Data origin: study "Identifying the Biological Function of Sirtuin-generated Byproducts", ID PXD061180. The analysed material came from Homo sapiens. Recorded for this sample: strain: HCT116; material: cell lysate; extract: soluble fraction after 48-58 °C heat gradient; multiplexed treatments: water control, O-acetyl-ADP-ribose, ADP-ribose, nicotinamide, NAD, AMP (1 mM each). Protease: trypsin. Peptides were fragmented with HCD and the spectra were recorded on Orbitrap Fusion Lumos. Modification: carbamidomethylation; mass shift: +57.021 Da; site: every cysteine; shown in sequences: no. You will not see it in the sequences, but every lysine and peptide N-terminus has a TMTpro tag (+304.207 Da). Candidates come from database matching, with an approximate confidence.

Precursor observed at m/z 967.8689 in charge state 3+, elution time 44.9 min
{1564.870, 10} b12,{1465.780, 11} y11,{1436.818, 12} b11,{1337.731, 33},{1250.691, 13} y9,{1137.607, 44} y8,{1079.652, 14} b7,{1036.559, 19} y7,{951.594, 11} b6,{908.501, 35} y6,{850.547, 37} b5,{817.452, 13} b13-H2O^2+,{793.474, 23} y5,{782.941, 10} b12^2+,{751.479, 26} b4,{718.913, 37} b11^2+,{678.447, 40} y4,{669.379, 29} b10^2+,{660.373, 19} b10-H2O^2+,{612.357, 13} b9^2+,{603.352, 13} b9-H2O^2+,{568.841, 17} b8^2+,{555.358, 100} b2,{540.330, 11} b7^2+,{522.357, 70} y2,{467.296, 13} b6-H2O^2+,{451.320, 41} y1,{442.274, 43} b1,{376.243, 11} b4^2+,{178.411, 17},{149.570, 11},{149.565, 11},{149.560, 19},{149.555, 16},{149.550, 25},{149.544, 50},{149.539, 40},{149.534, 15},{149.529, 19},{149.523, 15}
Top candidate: HIPVVTQGSNVQSLTQDDGVAK (99%)
Mods: only the fixed ones | Chemical formula: C113[13C]14H211N31[15N]4O41 | Theoretical neutral mass: 2900.5853 Da | Precursor error: -0.1 ppm | Species: Bos taurus | Measured neutral mass: 2900.585 Da | Residues whose order the peaks leave open: P3-V4, G19-V20